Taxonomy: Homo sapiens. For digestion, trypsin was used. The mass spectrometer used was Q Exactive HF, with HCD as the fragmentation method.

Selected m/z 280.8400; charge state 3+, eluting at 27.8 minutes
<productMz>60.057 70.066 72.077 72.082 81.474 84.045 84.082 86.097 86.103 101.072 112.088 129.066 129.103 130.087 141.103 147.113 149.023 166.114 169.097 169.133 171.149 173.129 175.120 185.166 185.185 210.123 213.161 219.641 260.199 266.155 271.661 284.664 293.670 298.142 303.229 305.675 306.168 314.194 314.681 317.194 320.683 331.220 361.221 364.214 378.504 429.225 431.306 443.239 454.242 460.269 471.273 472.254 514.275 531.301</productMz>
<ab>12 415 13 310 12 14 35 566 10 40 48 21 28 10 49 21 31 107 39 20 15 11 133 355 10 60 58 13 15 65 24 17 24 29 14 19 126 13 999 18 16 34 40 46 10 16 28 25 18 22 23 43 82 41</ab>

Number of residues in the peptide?
Peptide length = 7 residues.

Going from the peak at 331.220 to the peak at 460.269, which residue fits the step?
Gap: 129.049 | Match: glutamate (E) | Residue mass: 129.043

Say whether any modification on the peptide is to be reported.
Nope.

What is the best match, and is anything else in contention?
1. LVPAERR [very strong, 99%]

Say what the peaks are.
314.681 y5²⁺, 86.097 imm. L/I, 70.066 imm. P, 185.166 a2, 72.082 imm. V, 175.120 y1, 306.168 y5-NH3²⁺, 166.114 y2²⁺, 514.275 y4-NH3, 266.155 y4²⁺, 210.123 y5³⁺, 213.161 b2, 141.103 PA-CO internal, 112.088 imm. R-NH3, 364.214 y6²⁺, 531.301 y4, 169.097 PA internal, 331.220 y2, 298.142 PAE internal, 443.239 y3-NH3, 460.269 y3, 305.675 y5-H2O²⁺, 454.242 PAER internal, 84.045 imm. E-H2O, 314.194 y2-NH3